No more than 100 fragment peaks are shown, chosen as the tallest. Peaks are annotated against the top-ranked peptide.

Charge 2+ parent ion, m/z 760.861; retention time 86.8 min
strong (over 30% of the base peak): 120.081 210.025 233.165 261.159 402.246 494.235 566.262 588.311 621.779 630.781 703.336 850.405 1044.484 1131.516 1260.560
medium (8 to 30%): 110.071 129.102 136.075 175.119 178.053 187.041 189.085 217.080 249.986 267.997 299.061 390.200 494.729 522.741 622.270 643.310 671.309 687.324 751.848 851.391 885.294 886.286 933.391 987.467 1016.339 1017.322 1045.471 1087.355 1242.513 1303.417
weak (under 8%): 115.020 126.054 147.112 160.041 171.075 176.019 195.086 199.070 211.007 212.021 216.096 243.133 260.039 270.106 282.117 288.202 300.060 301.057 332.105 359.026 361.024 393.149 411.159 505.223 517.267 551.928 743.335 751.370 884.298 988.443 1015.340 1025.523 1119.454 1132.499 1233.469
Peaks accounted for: 175.119 [y1]; 288.202 [y2]; 402.246 [y3]; 517.267 [y4]; 588.311 [y5]; 703.336 [y6]; 850.405 [y7]; 987.467 [y8]; 494.235 [y8 2+]; 1044.484 [y9]; 522.741 [y9 2+]; 1131.516 [y10]; 566.262 [y10 2+]; 1260.560 [y11]; 630.781 [y11 2+]; 687.324 [y12 2+]; 261.159 [b2]; 390.200 [b3]; 671.309 [b6]; 621.779 [y11-H2O 2+]; 622.270 [y11-NH3 2+]; 233.165 [a2]; 751.848 [precursor-H2O 2+]; 189.085 [int ES-CO]; 195.086 [int GH]; 199.070 [int ES-H2O]; 217.080 [int ES]; 243.133 [int IE]; 282.117 [int SGH]; 411.159 [int ESGH]; 110.071 [immonium H]; 120.081 [immonium F]
Call: FIESGHFDADNIR
Chance of being right: 0.99
Other candidates: none close
Mods: none
Calculated mass: 1519.7056 Da
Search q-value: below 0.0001
Protein: Spectrin alpha chain (alpha-Spec, P13395)
Species: Drosophila melanogaster
Precursor neutral mass: 1519.707 Da
Residues the ladder does not order: none

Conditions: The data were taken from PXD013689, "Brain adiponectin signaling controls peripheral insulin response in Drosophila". Species of origin: Drosophila melanogaster. Recorded for this sample: material: whole larvae lysate; extract: anti-Myc immunoprecipitation. The peptides result from digestion with trypsin. Mass spectrometer used: Q Exactive.